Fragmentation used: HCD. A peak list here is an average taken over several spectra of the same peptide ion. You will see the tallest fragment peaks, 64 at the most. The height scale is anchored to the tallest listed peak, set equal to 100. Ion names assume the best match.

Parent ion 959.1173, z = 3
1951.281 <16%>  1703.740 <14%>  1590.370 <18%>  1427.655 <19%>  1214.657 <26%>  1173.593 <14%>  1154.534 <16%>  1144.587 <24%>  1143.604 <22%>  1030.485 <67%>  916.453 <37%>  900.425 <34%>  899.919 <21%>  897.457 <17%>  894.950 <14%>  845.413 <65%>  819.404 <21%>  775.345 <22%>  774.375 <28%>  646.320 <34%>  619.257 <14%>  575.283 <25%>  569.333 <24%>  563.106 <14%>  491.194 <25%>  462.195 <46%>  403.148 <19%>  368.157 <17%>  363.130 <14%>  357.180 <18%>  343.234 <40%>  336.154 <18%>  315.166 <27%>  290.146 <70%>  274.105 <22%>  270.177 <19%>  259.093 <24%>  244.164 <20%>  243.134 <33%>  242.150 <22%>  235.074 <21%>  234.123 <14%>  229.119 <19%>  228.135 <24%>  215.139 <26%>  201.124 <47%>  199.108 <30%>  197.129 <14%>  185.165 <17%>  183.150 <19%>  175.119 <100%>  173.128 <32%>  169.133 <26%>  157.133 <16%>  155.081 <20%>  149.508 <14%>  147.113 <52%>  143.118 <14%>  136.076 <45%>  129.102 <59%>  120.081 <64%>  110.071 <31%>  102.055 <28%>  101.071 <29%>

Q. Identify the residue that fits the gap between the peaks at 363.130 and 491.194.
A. Gap of 128.064 observed, consistent with residue mass 128.059 for glutamine (Q).

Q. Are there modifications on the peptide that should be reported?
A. Yes, namely oxidation on M2.

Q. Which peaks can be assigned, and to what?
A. 175.119 is y1 +R | 290.146 is y2 +D | 462.195 is y4 +GD | 575.283 is y5 +I | 646.320 is y6 +A | 774.375 is y7 +Q | 845.413 is y8 +A | 916.453 is y9 +A | 1030.485 is y10 +N | 1143.604 is y11 +L | 235.074 is b2 +SM(+15.99) | 363.130 is b3 +Q | 491.194 is b4 +Q | 619.257 is b5 +Q | 775.345 is b7 +GV | 242.150 is int(AIG) | 270.177 is int(GVL) | 274.105 is int(TGD) | 357.180 is int(AIGD) | 403.148 is int(ETGD) | 101.071 is imm Q | 102.055 is imm E

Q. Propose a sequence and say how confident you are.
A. SM(+15.99)QQQGVLETGDLEEALNAAQAIGDDR
Match confidence: very high

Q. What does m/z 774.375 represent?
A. It is y7 at m/z 774.375: the last 7 residues (QAIGDDR), charge 1+.

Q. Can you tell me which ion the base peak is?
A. It is y1 at m/z 175.119: the last residue (R), charge 1+.

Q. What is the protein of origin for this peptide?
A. Uncharacterized protein YpfJ (ypfJ, P64429), residues 216 to 242.

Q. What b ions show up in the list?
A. b2, b3, b4, b5 and b7.